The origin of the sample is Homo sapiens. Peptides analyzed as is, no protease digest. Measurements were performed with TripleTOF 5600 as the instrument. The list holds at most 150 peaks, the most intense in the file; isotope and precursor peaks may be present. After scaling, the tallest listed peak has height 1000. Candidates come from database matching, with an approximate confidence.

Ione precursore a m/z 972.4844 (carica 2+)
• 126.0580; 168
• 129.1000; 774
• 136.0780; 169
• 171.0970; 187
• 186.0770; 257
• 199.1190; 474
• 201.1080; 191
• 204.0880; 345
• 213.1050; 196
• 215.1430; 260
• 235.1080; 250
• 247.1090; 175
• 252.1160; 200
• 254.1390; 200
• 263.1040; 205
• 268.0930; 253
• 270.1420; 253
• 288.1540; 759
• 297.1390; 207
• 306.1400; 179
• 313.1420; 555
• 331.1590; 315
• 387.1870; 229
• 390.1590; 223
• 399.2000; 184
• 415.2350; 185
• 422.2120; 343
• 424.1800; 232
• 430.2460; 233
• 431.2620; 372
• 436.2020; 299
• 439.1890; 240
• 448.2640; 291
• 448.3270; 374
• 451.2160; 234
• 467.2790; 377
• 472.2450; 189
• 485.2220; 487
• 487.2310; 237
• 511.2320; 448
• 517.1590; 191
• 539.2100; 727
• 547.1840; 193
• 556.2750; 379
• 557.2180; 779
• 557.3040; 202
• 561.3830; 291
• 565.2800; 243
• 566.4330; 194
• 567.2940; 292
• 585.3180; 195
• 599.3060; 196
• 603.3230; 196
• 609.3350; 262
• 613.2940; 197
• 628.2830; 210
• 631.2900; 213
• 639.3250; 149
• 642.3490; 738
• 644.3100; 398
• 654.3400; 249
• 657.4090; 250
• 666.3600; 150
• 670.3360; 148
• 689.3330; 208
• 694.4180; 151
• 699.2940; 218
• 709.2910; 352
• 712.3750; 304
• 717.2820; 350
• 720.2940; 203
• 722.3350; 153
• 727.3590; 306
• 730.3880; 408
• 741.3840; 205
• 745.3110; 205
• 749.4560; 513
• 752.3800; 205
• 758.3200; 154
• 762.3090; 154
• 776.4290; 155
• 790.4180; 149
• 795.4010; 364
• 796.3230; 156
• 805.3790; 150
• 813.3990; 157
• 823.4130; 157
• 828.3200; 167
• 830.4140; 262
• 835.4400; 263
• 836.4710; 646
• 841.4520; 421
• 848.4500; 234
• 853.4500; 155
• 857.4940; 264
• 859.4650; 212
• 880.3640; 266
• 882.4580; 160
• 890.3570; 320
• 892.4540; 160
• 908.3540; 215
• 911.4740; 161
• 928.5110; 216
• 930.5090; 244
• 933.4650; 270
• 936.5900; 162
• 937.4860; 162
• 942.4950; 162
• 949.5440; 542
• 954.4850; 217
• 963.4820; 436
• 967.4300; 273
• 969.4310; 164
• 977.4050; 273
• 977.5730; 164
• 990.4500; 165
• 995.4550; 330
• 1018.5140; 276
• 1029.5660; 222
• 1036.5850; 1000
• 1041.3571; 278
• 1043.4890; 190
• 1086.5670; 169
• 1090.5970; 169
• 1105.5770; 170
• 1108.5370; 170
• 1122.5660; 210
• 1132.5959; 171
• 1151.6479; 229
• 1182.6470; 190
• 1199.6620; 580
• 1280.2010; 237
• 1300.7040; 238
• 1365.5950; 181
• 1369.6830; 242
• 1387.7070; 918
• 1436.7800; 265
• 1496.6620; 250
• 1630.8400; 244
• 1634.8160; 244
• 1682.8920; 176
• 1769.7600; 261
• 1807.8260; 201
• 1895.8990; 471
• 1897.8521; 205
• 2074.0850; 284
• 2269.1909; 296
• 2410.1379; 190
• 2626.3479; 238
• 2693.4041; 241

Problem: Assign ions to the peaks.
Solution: {"1036.59": "y10", "1387.71": "y13", "557.22": "b5", "129.10": "y1-18", "288.15": "SLS internal", "642.35": "y12-17(2+)", "539.21": "b5-18", "836.47": "y8", "1199.66": "y11", "949.54": "y9", "749.46": "y7", "963.48": "precursor-18(2+)", "431.26": "y4-17", "890.36": "b8-18", "331.16": "DSK internal", "448.26": "y4", "561.38": "y5", "977.41": "b9-18", "880.36": "a8", "270.14": "SLS-18 internal", "1496.66": "b14", "1630.84": "y15", "1369.68": "y13-18", "1300.70": "y12", "451.22": "YSLS internal", "424.18": "b4-18", "908.35": "b8", "859.47": "y16(2+)", "745.31": "b7", "1182.65": "y11-17", "1365.60": "b13-18", "136.08": "immonium Y"}

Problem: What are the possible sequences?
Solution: (pyro)-QDSKDSTYSLSSTLTLSK
Estimated confidence: secure

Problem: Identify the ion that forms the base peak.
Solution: At m/z 1036.5850 the ion is y10, which denotes the last 10 residues (SLSSTLTLSK), charge 1+.

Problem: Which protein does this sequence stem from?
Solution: Immunoglobulin kappa constant (IGKC, P01834), residues 59 to 76; the same sequence is also encoded elsewhere (other genes: 1).

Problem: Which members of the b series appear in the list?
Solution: b5, b7, b8 and b14.